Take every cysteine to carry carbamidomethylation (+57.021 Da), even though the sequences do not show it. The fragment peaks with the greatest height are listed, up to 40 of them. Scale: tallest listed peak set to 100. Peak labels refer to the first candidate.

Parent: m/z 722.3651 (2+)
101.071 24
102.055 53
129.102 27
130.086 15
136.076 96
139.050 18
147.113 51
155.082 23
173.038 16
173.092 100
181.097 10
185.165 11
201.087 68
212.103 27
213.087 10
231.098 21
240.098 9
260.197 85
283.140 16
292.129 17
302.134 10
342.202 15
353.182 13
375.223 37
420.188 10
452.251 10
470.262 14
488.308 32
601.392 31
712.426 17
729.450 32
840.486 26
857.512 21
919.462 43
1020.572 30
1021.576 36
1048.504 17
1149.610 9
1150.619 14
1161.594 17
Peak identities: 919.46: y8, 1048.50: y9 +E, 1161.59: y10 +I, 212.10: b2 +NP, 283.14: b3 +A, 102.06: immonium E
Rank 1: NPAIEPANFDSIR
Conf.: fairly high
Modifications: none
Elemental formula: C63H98N18O21
Calculated mass: 1442.7154 Da
Intensity explained: 15%
Cleavages seen: 4 of 12
Protein: CinA-like protein (cinA, P9WPE3)

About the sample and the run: The study's record names Homo sapiens and Mycobacterium tuberculosis H37Rv. Recorded for this sample: material: exhaled breath condensate; extract: total protein, trypsin digest. The peptides result from digestion with trypsin. Mass spectrometer used: Q Exactive HF-X.